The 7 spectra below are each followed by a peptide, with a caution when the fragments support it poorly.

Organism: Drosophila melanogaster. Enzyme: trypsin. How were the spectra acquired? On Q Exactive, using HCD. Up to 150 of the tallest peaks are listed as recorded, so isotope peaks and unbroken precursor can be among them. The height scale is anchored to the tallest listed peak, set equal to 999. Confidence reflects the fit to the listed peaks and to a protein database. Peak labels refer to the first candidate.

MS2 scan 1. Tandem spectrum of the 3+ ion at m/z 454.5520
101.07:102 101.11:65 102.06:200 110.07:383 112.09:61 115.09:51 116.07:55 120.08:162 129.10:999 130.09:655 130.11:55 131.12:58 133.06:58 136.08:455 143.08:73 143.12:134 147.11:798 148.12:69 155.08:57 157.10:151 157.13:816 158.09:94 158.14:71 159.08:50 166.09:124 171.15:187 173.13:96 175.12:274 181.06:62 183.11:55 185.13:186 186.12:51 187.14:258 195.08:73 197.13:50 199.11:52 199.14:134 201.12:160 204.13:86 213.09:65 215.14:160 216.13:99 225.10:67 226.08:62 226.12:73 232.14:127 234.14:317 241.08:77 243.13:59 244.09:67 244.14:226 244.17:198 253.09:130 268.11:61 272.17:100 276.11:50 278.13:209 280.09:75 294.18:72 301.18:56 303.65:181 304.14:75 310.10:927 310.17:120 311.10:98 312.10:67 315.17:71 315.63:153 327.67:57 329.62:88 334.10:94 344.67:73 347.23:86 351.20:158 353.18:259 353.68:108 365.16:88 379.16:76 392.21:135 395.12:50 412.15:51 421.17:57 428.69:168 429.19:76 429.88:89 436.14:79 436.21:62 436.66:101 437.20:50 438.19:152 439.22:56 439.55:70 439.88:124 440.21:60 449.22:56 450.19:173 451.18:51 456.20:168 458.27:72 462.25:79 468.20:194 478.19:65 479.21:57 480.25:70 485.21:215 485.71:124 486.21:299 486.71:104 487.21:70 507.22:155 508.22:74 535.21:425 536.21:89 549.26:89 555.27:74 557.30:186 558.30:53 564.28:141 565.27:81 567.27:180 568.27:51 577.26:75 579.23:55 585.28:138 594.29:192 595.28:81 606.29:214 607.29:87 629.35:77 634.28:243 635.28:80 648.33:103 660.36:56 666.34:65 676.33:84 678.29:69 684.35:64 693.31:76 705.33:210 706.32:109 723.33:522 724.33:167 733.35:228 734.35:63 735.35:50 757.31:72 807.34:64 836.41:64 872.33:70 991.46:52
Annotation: no ion series assigned
Sequence: unknown

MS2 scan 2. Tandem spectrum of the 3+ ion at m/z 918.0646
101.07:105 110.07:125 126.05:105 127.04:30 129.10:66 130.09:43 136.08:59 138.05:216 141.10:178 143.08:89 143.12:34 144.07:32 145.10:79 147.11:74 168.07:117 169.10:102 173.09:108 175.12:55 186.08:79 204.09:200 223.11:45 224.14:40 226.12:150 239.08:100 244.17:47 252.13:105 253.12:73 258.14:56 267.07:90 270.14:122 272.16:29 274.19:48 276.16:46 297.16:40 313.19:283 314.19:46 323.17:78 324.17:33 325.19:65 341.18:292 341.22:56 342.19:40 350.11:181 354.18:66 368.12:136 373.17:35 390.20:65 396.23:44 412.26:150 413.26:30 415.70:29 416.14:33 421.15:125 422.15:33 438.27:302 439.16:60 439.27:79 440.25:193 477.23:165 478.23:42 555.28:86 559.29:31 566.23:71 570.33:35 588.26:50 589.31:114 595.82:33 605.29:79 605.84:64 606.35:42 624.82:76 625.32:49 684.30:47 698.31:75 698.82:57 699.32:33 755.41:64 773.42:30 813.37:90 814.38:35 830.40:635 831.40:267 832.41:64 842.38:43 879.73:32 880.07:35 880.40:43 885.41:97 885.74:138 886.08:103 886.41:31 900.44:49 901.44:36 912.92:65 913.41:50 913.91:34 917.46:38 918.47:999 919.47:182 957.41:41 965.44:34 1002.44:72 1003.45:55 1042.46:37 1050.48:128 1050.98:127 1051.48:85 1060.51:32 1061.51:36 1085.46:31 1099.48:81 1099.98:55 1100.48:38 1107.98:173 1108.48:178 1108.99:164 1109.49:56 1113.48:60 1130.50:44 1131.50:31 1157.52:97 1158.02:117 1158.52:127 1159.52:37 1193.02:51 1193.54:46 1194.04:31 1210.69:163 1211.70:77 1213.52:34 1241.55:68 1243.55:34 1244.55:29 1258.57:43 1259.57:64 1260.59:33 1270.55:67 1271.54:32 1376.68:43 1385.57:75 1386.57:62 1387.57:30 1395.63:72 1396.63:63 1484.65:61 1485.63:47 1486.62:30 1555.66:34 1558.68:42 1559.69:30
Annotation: 147.11 y1 +K, 276.16 y2 +E, 390.20 y3 +N, 477.23 y4 +S, 605.29 y5 +Q, 830.40 y7 +PQ, 415.70 y7 2+, 1002.44 y9 +GD, 1130.50 y10 +Q, 1258.57 y11 +Q, 1395.63 y12 +H, 698.31 y12 2+, 1558.68 y13 +Y, 900.44 y15 2+ +QL, 1050.48 y18 2+ +GNE, 1107.98 y19 2+ +D, 1157.52 y20 2+ +V, 1193.02 y21 2+ +A, 1243.55 y22 2+ +T, 267.07 b2 +S[+79.9663]V, 368.12 b3 +T, 439.16 b4 +A, 129.10 y1-H2O, 130.09 y1-NH3, 258.14 y2-H2O, 373.17 y3-NH3, 588.26 y5-NH3, 813.37 y7-NH3, 1113.48 y10-NH3, 1241.55 y11-NH3, 1099.48 y19-NH3 2+, 169.10 b2-H3PO4, 270.14 b3-H3PO4, 350.11 b3-H2O, 341.18 b4-H3PO4, 421.15 b4-H2O, 440.25 b5-H3PO4, 555.28 b6-H3PO4, 1259.57 b12-H3PO4, 698.82 b13-H3PO4 2+, 912.92 b17-H3PO4 2+, 239.08 a2, 885.41 precursor-H3PO4 3+, 145.10 int TA-CO, 173.09 int TA, 226.12 int PQ, 272.16 int VTA, 354.18 int PQQ, 416.14 int DGNE, 684.30 int PQQSNE, 101.07 immonium Q, 110.07 immonium H, 136.08 immonium Y, 342.19 b4-H3PO4 isotope, 422.15 b4-H2O isotope, 478.23 y4 isotope, 699.32 b13-H3PO4 2+ isotope, 814.38 y7-NH3 isotope, 831.40 y7 isotope, 832.41 y7 2nd isotope, 885.74 precursor-H3PO4 3+ isotope, 886.08 precursor-H3PO4 3+ 2nd isotope, 886.41 precursor-H3PO4 3+ 3rd isotope, 913.41 b17-H3PO4 2+ isotope, 913.91 b17-H3PO4 2+ 2nd isotope, 1003.45 y9 isotope, 1050.98 y18 2+ isotope, 1051.48 y18 2+ 2nd isotope, 1099.98 y19-NH3 2+ isotope, 1100.48 y19-NH3 2+ 2nd isotope, 1108.48 y19 2+ isotope, 1108.99 y19 2+ 2nd isotope, 1109.49 y19 2+ 3rd isotope, 1131.50 y10 isotope, 1158.02 y20 2+ isotope, 1158.52 y20 2+ 2nd isotope, 1396.63 y12 isotope, 1559.69 y13 isotope
Sequence: S[+79.9663]VTAVDGNEQLYHQQGDPQQSNEK
Confidence in the match: very strong, 98%
Not ruled out: n/a
Chemical formula: C110H171N34O47P
Calculated monoisotopic mass: 2751.1773 Da
Mass error: -2.0 ppm
Intensity explained: 55%
Bond coverage: 17 of 23
Source protein: Lamin Dm0 (Lam, P08928)
Location: 595-618

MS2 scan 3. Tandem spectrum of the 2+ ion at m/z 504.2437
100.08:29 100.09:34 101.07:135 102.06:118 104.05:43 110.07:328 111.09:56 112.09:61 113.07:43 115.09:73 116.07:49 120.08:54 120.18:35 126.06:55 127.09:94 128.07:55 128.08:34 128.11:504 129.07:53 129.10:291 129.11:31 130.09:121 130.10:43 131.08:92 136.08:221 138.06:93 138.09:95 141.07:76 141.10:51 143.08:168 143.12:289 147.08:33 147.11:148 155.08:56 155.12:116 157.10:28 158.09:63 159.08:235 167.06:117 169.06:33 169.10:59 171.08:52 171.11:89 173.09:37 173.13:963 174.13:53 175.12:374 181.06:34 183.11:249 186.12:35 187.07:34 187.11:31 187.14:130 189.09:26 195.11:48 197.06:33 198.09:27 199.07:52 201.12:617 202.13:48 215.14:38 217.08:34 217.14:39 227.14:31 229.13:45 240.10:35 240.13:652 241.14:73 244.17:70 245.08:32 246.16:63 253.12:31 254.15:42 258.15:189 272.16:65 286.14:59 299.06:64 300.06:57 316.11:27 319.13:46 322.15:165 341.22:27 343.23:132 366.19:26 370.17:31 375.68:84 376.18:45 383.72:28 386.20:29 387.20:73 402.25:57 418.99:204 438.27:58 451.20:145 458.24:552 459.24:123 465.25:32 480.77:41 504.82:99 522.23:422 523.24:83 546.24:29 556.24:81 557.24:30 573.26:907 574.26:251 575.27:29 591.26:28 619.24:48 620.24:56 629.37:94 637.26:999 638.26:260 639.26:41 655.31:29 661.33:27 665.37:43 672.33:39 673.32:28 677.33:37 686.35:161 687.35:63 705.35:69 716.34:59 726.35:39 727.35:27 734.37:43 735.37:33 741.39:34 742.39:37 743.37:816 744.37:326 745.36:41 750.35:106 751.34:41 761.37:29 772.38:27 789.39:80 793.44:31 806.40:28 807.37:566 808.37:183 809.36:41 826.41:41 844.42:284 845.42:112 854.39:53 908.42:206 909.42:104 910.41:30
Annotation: 175.12 y1 +R, 322.15 y2 +M[+15.9949], 451.20 y3 +E, 522.23 y4 +A, 637.26 y5 +N[+0.9840], 319.13 y5 2+, 750.35 y6 +L, 375.68 y6 2+, 807.37 y7 +G, 908.42 y8 +T, 201.12 b2 +VT, 158.09 y1-NH3, 387.20 y3-CH4SO, 458.24 y4-CH4SO, 573.26 y5-CH4SO, 619.24 y5-H2O, 620.24 y5-NH3, 686.35 y6-CH4SO, 743.37 y7-CH4SO, 844.42 y8-CH4SO, 183.11 b2-H2O, 240.13 b3-H2O, 173.13 a2, 254.15 int TGL-H2O, 272.16 int TGL, 286.14 int GLN[+0.9840], 316.11 int N[+0.9840]AE, 102.06 immonium E, 104.05 immonium M, 112.09 immonium R-NH3, 174.13 a2 isotope, 202.13 b2 isotope, 241.14 b3-H2O isotope, 376.18 y6 2+ isotope, 459.24 y4-CH4SO isotope, 523.24 y4 isotope, 574.26 y5-CH4SO isotope, 575.27 y5-CH4SO 2nd isotope, 638.26 y5 isotope, 687.35 y6-CH4SO isotope, 744.37 y7-CH4SO isotope, 808.37 y7 isotope, 845.42 y8-CH4SO isotope, 909.42 y8 isotope
Sequence: VTGLN[+0.9840]AEM[+15.9949]R
Confidence in the match: very strong, 99%
Not ruled out: n/a
Chemical formula: C40H70N12O16S
Calculated monoisotopic mass: 1006.4753 Da
Mass error: -2.5 ppm
Intensity explained: 59%
Bond coverage: 8 of 8
Source protein: Protein piwi (piwi, Q9VKM1)
Location: 370-378

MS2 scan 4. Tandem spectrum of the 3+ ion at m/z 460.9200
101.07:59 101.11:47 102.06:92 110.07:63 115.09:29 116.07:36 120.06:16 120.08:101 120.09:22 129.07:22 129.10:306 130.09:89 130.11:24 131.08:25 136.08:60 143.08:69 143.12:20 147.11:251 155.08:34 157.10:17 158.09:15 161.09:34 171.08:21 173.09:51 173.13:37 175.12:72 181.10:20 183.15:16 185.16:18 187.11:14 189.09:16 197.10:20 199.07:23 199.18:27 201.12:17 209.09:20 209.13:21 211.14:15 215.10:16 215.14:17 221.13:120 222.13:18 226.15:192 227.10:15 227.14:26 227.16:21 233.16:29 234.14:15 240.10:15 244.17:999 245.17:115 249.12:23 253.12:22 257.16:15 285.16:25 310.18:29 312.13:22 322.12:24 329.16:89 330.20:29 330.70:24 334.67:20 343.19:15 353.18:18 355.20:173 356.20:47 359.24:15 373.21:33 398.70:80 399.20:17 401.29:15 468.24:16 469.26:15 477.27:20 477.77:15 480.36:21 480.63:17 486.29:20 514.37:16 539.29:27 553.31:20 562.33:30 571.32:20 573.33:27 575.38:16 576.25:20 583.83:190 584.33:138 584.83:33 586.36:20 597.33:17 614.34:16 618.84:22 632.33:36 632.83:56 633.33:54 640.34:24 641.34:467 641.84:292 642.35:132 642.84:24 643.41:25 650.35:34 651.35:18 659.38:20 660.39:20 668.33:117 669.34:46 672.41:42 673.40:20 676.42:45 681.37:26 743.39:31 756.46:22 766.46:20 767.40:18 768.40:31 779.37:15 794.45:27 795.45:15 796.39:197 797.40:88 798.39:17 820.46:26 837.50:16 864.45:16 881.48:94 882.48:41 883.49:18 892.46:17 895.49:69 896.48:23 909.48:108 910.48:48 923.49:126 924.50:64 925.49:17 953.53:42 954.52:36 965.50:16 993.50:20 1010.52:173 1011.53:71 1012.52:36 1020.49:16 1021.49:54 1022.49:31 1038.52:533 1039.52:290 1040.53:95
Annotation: 147.11 y1 +K, 244.17 y2 +P, 373.21 y3 +E, 187.11 y3 2+, 486.29 y4 +I, 743.39 y6 +EQ, 953.53 y8 +PL, 477.27 y8 2+, 583.83 y10 2+ +GR, 641.34 y11 2+ +N[+0.9840], 215.10 b2 +VN[+0.9840], 767.40 b7, 129.10 y1-H2O, 130.09 y1-NH3, 226.15 y2-H2O, 227.14 y2-NH3, 355.20 y3-H2O, 597.33 y5-NH3, 632.33 y11-H2O 2+, 632.83 y11-NH3 2+, 329.16 int N[+0.9840]GR, 468.24 int PLEQ, 101.07 immonium Q, 101.11 immonium K, 102.06 immonium E, 130.11 y1-H2O isotope, 227.16 y2-H2O isotope, 245.17 y2 isotope, 356.20 y3-H2O isotope, 477.77 y8 2+ isotope, 584.33 y10 2+ isotope, 584.83 y10 2+ 2nd isotope, 633.33 y11-NH3 2+ isotope, 641.84 y11 2+ isotope, 642.35 y11 2+ 2nd isotope, 954.52 y8 isotope
Sequence: VN[+0.9840]GRPLEQIEPK
Confidence in the match: very strong, 99%
Not ruled out: n/a
Chemical formula: C60H101N17O20
Calculated monoisotopic mass: 1379.7409 Da
Mass error: -2.0 ppm
Intensity explained: 47%
Bond coverage: 9 of 11
Source protein: Small ribosomal subunit protein uS9 (RpS16, Q9W237)
Location: 36-47

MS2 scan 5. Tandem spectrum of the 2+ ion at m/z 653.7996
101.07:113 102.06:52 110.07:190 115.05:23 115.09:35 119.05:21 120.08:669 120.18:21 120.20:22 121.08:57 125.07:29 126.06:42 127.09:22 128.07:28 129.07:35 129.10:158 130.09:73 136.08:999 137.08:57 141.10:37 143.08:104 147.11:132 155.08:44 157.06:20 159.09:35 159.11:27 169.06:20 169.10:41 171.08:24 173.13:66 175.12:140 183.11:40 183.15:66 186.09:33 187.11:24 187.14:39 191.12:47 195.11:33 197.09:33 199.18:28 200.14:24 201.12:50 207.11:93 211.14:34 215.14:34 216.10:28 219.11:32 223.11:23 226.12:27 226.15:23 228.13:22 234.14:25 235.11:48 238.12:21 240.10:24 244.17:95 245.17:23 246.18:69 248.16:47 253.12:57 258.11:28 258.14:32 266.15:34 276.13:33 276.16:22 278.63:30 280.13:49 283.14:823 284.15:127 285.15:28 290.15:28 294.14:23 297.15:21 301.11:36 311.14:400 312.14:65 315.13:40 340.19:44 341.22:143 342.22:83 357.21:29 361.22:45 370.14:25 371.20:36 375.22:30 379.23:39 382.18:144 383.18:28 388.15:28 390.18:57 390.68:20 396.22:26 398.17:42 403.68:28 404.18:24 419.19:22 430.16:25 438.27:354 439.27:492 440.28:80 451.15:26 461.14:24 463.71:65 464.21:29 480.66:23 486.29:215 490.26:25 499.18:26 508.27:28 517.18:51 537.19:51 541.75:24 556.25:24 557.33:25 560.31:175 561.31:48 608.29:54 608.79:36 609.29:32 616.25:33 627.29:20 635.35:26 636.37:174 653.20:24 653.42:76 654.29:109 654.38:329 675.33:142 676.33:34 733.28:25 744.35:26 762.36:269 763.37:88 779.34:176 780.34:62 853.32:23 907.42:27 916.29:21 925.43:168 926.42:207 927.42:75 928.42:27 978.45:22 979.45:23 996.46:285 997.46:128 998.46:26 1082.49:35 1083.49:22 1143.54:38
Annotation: 147.11 y1 +K, 246.18 y2 +V, 375.22 y3 +E, 560.31 y5 +GQ, 675.33 y6 +N[+0.9840], 762.36 y7 +S, 925.43 y8 +Y, 996.46 y9 +A, 311.14 b2 +YF, 382.18 b3 +A, 129.10 y1-H2O, 130.09 y1-NH3, 357.21 y3-H2O, 744.35 y7-H2O, 907.42 y8-H2O, 978.45 y9-H2O, 283.14 a2, 186.09 int GQ, 191.12 int FA-CO, 207.11 int AY-CO, 219.11 int FA, 235.11 int AY, 240.10 int QE-H2O, 258.11 int QE, 301.11 int N[+0.9840]GQ, 315.13 int GQE, 388.15 int SN[+0.9840]GQ, 430.16 int N[+0.9840]GQE, 101.07 immonium Q, 102.06 immonium E, 120.08 immonium F, 136.08 immonium Y, 121.08 immonium F isotope, 137.08 immonium Y isotope, 284.15 a2 isotope, 285.15 a2 2nd isotope, 312.14 b2 isotope, 383.18 b3 isotope, 561.31 y5 isotope, 676.33 y6 isotope, 763.37 y7 isotope, 997.46 y9 isotope, 998.46 y9 2nd isotope
Sequence: YFAYSN[+0.9840]GQEVK
Confidence in the match: very strong, 99%
Not ruled out: n/a
Chemical formula: C60H83N13O20
Calculated monoisotopic mass: 1305.5877 Da
Mass error: -2.4 ppm
Intensity explained: 50%
Bond coverage: 8 of 10
Source protein: Eukaryotic translation initiation factor 2A (eIF2A, Q9VNX8)
Location: 57-67

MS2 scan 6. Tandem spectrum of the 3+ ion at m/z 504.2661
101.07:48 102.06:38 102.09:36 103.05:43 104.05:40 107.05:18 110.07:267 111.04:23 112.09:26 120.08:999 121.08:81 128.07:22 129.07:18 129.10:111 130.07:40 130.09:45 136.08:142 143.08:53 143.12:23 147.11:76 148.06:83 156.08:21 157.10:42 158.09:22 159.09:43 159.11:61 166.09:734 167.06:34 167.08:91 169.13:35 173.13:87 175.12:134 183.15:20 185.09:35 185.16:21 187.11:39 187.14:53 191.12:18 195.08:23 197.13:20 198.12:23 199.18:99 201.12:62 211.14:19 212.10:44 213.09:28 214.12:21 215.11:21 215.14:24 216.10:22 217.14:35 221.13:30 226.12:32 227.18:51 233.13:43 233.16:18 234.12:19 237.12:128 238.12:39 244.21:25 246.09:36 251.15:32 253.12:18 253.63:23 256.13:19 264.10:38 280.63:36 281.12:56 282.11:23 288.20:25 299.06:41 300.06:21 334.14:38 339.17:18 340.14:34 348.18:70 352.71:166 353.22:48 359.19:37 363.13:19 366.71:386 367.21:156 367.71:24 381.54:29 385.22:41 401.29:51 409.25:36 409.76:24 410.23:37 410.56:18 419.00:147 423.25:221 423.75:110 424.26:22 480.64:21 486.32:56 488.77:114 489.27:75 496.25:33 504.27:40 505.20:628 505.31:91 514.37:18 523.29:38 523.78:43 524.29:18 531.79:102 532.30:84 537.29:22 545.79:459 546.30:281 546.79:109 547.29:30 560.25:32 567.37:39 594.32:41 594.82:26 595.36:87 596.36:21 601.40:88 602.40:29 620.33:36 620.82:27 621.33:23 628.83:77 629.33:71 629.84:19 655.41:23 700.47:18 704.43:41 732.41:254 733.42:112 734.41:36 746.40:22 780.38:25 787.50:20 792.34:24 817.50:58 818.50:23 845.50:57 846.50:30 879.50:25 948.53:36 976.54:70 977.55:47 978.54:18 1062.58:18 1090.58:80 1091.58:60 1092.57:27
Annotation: 166.09 y1 +F, 237.12 y2 +A, 385.22 b3 +VER, 595.36 b5 +PI, 732.41 b6 +H, 366.71 b6 2+, 845.50 b7 +I, 423.25 b7 2+, 976.54 b8 +M, 488.77 b8 2+, 1090.58 b9 +N, 545.79 b9 2+, 594.32 b10 2+ +P, 537.29 b9-NH3 2+, 628.83 b11-H2O 2+, 201.12 a2, 817.50 a7, 504.27 precursor 3+, 157.10 int PS-CO, 183.15 int PI-CO, 185.09 int PS, 211.14 int PI, 212.10 int NP, 238.12 int PSA-H2O, 246.09 int MN, 251.15 int IH, 256.13 int PSA, 102.06 immonium E, 104.05 immonium M, 110.07 immonium H, 112.09 immonium R-NH3, 120.08 immonium F, 121.08 immonium F isotope, 367.21 b6 2+ isotope, 367.71 b6 2+ 2nd isotope, 423.75 b7 2+ isotope, 424.26 b7 2+ 2nd isotope, 489.27 b8 2+ isotope, 546.30 b9 2+ isotope, 546.79 b9 2+ 2nd isotope, 547.29 b9 2+ 3rd isotope, 594.82 b10 2+ isotope, 596.36 b5 isotope, 629.33 b11-H2O 2+ isotope, 629.84 b11-H2O 2+ 2nd isotope, 733.42 b6 isotope, 818.50 a7 isotope, 846.50 b7 isotope, 977.55 b8 isotope, 1091.58 b9 isotope
Sequence: VERPIHIMNPSAF
Confidence in the match: very strong, 99%
Not ruled out: n/a
Chemical formula: C68H107N19O18S
Calculated monoisotopic mass: 1509.7762 Da
Mass error: +0.2 ppm
Intensity explained: 55%
Bond coverage: 9 of 12
Termini: one end was not made by the enzyme

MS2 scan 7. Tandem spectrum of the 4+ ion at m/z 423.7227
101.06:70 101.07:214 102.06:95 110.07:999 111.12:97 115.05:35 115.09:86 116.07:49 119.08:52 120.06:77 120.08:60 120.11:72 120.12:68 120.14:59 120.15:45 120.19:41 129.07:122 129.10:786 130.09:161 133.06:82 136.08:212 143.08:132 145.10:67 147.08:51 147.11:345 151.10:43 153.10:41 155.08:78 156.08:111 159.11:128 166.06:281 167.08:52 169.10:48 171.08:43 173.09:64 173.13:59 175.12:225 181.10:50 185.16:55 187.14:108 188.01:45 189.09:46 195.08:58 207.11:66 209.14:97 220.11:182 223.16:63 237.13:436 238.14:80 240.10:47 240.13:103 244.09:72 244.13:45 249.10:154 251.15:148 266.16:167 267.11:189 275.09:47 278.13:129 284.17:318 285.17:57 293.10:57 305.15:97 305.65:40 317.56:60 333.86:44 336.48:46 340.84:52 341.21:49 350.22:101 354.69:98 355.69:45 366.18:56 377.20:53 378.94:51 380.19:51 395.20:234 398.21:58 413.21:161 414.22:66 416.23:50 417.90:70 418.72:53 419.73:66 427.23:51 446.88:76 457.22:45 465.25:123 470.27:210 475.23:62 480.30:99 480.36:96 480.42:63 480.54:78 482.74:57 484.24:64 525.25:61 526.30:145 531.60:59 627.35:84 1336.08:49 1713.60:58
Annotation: 147.11 y1 +K, 284.17 y2 +H, 413.21 y3 +E, 207.11 y3 2+, 526.30 y4 +I, 627.35 y5 +T, 531.60 y13 3+, 237.13 b2 +VH, 350.22 b3 +L, 465.25 b4 +D, 354.69 b6 2+ +KN[+0.9840], 418.72 b7 2+ +Q, 482.74 b8 2+ +Q, 427.23 b11 3+ +TTI, 129.10 y1-H2O, 130.09 y1-NH3, 266.16 y2-H2O, 395.20 y3-H2O, 419.73 y7-H2O 2+, 484.24 y8-NH3 2+, 209.14 a2, 366.18 int HLD, 380.19 int IEH, 101.07 immonium Q, 102.06 immonium E, 110.07 immonium H, 238.14 b2 isotope, 285.17 y2 isotope, 414.22 y3 isotope
Sequence: VHLDKN[+0.9840]QQTTIEHK
Confidence in the match: strong, 95%
Not ruled out: n/a
Chemical formula: C72H118N22O25
Calculated monoisotopic mass: 1690.8638 Da
Mass error: -1.3 ppm
Intensity explained: 47%
Bond coverage: 12 of 13